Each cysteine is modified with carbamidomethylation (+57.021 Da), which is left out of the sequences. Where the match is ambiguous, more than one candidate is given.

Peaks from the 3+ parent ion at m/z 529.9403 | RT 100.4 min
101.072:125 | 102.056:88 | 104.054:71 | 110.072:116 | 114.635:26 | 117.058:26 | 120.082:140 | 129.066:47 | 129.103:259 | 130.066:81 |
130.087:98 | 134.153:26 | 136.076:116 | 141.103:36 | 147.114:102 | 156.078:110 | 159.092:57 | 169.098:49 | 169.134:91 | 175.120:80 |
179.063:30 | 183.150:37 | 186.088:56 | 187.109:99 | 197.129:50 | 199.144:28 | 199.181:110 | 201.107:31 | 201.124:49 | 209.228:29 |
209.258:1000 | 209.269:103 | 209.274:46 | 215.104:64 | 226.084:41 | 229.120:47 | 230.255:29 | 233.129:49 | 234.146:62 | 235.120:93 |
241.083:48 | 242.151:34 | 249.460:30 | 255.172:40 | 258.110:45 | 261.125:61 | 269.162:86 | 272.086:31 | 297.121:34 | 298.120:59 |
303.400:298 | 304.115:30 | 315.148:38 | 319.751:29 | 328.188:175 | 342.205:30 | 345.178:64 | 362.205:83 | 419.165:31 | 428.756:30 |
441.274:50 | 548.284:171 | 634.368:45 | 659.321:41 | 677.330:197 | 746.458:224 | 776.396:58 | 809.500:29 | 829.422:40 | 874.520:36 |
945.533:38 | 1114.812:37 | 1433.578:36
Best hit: VDIIQENVEWQSK, firm
Calculated monoisotopic mass: 1586.7940 Da | Explained intensity: 30% | Order taken from the database: V1-D2, Q5-N7
Fragment ions:
147.114: y1
234.146: y2
362.205: y3
548.284: y4
677.330: y5
776.396: y6
215.104: b2
328.188: b3
441.274: b4
129.103: y1-H2O
130.087: y1-NH3
345.178: y3-NH3
659.321: y5-H2O
187.109: a2
342.205: int(DII)
101.072: imm Q
102.056: imm E
159.092: imm W

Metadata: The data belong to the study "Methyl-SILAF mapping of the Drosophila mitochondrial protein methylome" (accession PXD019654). Source species: Drosophila melanogaster. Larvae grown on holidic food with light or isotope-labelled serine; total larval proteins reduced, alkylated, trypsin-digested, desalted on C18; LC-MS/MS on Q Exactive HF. Enzyme used for proteolysis: trypsin. MS/MS fragmentation: HCD.